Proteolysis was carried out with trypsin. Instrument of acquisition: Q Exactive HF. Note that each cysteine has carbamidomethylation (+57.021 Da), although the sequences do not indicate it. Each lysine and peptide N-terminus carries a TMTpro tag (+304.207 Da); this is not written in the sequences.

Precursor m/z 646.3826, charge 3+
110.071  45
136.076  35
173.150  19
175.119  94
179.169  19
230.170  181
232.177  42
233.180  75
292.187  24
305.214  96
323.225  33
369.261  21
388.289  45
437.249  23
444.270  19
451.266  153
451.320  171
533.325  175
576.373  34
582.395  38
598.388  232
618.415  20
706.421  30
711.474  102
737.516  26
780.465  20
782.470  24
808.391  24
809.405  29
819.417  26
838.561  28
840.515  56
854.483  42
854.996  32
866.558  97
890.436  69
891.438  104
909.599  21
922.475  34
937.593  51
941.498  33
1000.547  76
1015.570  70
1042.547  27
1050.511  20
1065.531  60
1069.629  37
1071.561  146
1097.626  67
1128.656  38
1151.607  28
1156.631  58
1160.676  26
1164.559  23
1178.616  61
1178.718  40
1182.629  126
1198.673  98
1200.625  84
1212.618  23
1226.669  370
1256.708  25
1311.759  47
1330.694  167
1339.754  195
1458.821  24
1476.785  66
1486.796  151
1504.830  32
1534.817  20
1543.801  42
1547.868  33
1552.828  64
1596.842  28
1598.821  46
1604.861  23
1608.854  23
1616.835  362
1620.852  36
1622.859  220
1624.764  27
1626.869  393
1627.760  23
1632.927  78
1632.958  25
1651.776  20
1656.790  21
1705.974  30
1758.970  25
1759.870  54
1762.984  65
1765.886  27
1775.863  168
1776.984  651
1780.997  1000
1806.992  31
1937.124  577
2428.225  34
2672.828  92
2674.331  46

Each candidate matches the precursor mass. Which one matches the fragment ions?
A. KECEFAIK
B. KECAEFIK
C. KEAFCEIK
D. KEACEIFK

D; KEACEIFK.

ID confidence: 99%
Fragment assignments: 451.32 = y1 +K, 598.39 = y2 +F, 711.47 = y3 +I, 840.52 = y4 +E, 1000.55 = y5 +C, 1200.63 = y7 +EA, 737.52 = b1 +K, 369.26 = b1(2+), 866.56 = b2 +E, 937.59 = b3 +A, 1097.63 = b4 +C, 1226.67 = b5 +E, 1339.75 = b6 +I, 838.56 = a2, 909.60 = a3, 1069.63 = a4, 1198.67 = a5, 1311.76 = a6, 1937.12 = prec, 305.21 = whole tag